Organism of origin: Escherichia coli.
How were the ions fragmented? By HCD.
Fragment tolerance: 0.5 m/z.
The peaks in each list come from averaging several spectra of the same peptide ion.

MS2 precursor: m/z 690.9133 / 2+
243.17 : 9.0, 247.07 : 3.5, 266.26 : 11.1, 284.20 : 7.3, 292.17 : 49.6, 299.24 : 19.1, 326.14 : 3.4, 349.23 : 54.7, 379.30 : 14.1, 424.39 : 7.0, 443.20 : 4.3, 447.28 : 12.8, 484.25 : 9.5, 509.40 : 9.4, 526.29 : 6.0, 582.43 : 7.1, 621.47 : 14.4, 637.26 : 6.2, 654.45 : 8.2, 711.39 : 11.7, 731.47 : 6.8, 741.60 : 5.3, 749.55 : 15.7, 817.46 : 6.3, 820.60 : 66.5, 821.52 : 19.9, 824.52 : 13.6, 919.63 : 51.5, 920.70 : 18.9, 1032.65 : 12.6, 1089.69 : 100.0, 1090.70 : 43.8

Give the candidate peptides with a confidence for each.
YQGLVAQIELL(+6)K
Estimated probability: 99%
Alternative assignments: nothing close

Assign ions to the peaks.
- 266.26: y2
- 292.17: b2
- 349.23: b3
- 379.30: y3
- 621.47: y5
- 731.47: y6-H2O
- 749.55: y6
- 820.60: y7
- 821.52: y7 isotope
- 919.63: y8
- 920.70: y8 isotope
- 1032.65: y9
- 1089.69: y10
- 1090.70: y10 isotope